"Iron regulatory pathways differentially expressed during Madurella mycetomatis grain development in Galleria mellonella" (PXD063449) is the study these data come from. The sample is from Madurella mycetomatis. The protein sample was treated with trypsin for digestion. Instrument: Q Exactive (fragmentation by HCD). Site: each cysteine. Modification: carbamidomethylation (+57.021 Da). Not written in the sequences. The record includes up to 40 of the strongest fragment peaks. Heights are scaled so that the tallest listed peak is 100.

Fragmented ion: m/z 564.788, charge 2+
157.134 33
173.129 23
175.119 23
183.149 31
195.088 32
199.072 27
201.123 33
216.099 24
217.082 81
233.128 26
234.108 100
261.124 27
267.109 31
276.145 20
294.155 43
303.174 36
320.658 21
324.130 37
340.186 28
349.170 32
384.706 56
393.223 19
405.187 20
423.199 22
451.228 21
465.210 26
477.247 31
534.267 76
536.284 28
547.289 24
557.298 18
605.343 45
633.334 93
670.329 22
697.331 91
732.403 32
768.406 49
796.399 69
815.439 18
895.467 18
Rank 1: YPIEHGVVTN, 0.98
Elemental formula: C51H77N13O16 | Calculated monoisotopic mass: 1127.5611 Da | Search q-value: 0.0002 | Taxon: Madurella mycetomatis | Observed mass: 1127.561 Da | Specificity: one end was not made by the enzyme
Peak labels: 216.099 = y2-H2O; 217.082 = y2-NH3; 233.128 = a2; 234.108 = y2; 261.124 = b2; 294.155 = int. HGV; 320.658 = b5++; 324.130 = int. EHG; 340.186 = int. PIE; 349.170 = b6++; 393.223 = int. HGVV; 423.199 = int. EHGV; 477.247 = int. PIEH; 534.267 = int. PIEHG; 633.334 = int. PIEHGV; 697.331 = b6; 768.406 = a7; 796.399 = b7; 895.467 = b8